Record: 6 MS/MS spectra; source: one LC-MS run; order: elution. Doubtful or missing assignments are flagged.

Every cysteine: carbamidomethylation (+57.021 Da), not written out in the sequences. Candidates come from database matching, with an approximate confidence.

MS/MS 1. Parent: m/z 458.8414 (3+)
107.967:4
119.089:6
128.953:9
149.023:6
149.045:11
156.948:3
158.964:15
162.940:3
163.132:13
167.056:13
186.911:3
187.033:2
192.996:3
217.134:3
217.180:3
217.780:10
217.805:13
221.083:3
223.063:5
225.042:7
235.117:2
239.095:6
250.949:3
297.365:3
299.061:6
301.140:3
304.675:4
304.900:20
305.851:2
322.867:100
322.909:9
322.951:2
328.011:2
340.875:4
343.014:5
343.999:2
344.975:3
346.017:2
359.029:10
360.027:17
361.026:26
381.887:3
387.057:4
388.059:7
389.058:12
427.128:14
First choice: unidentified
Observed mass: 1373.502 Da

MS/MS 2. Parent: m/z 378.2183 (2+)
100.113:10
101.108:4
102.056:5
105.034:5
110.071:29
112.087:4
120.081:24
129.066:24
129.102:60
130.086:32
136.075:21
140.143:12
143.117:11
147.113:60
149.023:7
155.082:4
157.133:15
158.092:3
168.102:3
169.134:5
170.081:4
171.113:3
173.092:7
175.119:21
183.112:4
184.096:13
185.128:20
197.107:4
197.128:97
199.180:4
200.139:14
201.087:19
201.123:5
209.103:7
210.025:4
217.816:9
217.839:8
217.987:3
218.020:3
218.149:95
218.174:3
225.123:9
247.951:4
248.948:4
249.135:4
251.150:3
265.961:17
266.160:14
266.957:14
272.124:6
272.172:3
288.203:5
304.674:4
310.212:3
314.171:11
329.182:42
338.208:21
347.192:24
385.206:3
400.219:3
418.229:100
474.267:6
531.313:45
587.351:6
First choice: (-17.03)-QILEAAK - 35%
Observed mass: 754.422 Da
Peak assignments: 101.108 -> Imm-K, 102.056 -> Imm-E, 129.102 -> y1-H2O, 130.086 -> y1-NH3, 147.113 -> y1, 173.092 -> EA-CO internal, 197.128 -> a2, 200.139 -> y2-H2O, 201.087 -> EA internal, 201.123 -> y2-NH3, 218.149 -> y2, 225.123 -> b2, 266.160 -> y5++, 272.124 -> EAA internal, 310.212 -> a3, 314.171 -> LEA internal, 338.208 -> b3, 385.206 -> LEAA internal, 400.219 -> y4-H2O, 418.229 -> y4, 531.313 -> y5

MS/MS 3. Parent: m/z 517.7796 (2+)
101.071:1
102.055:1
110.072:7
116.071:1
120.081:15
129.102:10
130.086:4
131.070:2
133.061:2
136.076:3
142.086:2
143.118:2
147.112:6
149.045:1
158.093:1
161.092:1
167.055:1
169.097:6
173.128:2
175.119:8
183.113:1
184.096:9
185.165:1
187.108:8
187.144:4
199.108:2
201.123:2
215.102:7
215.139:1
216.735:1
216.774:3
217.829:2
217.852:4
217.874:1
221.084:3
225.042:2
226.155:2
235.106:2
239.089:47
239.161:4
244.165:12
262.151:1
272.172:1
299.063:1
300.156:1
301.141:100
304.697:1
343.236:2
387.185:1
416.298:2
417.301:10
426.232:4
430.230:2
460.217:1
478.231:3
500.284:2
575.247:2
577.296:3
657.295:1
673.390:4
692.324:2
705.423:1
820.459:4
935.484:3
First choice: KEGVYDVPK - 50%
Observed mass: 1033.545 Da
Peak assignments: 102.055 -> Imm-E, 129.102 -> y1-H2O, 130.086 -> y1-NH3, 136.076 -> Imm-Y, 147.112 -> y1, 199.108 -> b4-NH3++, 226.155 -> y2-H2O, 244.165 -> y2, 343.236 -> y3, 577.296 -> b5, 692.324 -> b6

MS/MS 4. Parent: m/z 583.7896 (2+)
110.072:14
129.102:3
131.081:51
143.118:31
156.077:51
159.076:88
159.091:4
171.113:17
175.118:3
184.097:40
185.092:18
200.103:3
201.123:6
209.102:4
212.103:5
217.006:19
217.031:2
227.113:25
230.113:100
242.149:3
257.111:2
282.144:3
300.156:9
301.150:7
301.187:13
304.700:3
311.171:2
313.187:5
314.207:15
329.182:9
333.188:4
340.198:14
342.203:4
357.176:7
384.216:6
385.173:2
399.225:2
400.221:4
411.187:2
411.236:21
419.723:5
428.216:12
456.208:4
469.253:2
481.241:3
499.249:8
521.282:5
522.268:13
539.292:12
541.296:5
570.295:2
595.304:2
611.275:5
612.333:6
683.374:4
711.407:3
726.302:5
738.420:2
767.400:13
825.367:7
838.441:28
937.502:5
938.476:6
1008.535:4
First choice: K(+100.02)LVDYDSAR - 70%
Observed mass: 1165.565 Da
Peak assignments: 175.118 -> y1, 201.123 -> a1, 314.207 -> a2, 333.188 -> y3, 342.203 -> b2, 611.275 -> y5, 726.302 -> y6, 825.367 -> y7

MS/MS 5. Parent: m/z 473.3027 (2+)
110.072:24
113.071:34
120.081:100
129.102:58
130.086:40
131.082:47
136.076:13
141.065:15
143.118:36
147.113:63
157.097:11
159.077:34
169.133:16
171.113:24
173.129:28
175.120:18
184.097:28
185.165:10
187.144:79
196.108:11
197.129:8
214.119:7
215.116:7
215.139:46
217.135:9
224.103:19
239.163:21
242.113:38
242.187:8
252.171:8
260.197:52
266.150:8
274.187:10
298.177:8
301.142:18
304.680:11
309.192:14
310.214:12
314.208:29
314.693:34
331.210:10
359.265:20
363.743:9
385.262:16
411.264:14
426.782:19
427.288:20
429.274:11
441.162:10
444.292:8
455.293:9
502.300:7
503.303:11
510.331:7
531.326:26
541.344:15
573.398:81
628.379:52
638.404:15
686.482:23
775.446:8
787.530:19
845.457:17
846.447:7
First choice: GTTITLVLK - 95%
Protein match: Endoplasmin (Hsp90b1, P08113)
Observed mass: 944.591 Da
Peak assignments: 129.102 -> y1-H2O, 130.086 -> y1-NH3, 131.082 -> a2, 141.065 -> b2-H2O, 147.113 -> y1, 159.077 -> b2, 242.113 -> b3-H2O, 242.187 -> y2-H2O, 260.197 -> y2, 314.208 -> TLV internal, 359.265 -> y3, 385.262 -> y7-H2O++, 429.274 -> TITL internal, 573.398 -> y5, 686.482 -> y6, 787.530 -> y7

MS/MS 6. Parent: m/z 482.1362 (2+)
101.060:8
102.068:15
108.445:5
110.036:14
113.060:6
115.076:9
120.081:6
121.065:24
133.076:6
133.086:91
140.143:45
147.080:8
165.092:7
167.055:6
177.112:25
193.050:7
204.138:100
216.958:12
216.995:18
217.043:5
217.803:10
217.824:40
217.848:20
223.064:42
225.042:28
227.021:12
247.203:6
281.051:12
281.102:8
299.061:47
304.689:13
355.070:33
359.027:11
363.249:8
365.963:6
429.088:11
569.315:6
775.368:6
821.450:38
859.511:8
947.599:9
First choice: no reliable match
Observed mass: 962.258 Da

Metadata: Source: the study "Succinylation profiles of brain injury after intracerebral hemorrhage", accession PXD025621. The sample derives from Mus musculus. Experimental condition: strain: C57BL/6; material: brain tissue; treatment: sham (saline injection); time: 3 days after surgery; extract: succinyllysine-enriched peptides. Proteolysis was carried out with trypsin. Fragmentation by HCD; spectra measured on Q Exactive HF.